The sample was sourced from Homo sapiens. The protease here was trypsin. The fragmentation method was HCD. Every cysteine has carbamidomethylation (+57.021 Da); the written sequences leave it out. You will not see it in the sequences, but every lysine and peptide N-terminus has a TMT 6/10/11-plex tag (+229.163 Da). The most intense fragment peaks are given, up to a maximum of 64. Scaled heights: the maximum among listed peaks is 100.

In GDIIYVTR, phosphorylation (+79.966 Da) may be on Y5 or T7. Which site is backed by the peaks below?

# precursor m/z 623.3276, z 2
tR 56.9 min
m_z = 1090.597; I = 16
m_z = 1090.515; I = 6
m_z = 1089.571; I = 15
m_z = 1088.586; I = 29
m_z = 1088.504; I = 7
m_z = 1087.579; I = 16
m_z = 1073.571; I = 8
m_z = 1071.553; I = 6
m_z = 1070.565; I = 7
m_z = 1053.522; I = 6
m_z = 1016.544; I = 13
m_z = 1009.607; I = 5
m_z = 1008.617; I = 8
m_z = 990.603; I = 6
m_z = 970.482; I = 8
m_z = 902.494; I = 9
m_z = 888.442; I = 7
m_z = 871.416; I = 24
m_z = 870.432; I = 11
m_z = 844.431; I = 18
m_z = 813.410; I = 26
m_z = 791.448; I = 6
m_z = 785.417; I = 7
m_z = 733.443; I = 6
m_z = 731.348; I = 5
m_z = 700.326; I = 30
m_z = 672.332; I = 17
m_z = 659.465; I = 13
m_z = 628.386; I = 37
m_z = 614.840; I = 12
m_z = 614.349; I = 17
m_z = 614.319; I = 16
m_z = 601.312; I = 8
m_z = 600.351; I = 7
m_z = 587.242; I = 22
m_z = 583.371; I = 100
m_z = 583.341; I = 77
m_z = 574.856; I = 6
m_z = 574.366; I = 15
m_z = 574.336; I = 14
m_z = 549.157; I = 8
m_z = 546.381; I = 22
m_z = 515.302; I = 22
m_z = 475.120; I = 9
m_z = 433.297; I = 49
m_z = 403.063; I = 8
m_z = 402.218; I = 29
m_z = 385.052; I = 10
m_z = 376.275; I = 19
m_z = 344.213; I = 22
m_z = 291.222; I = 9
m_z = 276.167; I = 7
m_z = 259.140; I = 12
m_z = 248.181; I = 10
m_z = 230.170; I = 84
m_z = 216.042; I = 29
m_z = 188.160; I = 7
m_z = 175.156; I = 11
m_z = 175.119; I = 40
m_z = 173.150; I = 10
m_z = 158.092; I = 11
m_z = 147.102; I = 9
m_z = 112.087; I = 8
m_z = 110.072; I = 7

With the modification on Y5 there is a fit to y2 at 276.167, b5 at 871.416 and b6 at 970.482; with it on T7 there is not. It sits on Y5: GDIIY[Phospho]VTR.

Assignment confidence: 99%
Explained peaks: 175.119 [y1]; 276.167 [y2]; 731.348 [y5]; 844.431 [y6]; 402.218 [b2]; 515.302 [b3]; 628.386 [b4]; 871.416 [b5]; 970.482 [b6]; 158.092 [y1-NH3]; 259.140 [y2-NH3]; 1053.522 [b7-H2O]; 574.336 [precursor-H3PO4++]; 614.319 [precursor-H2O++]; 112.087 [Imm-R-NH3]; 216.042 [Imm-Y(ph)]; 230.170 [cleaved tag]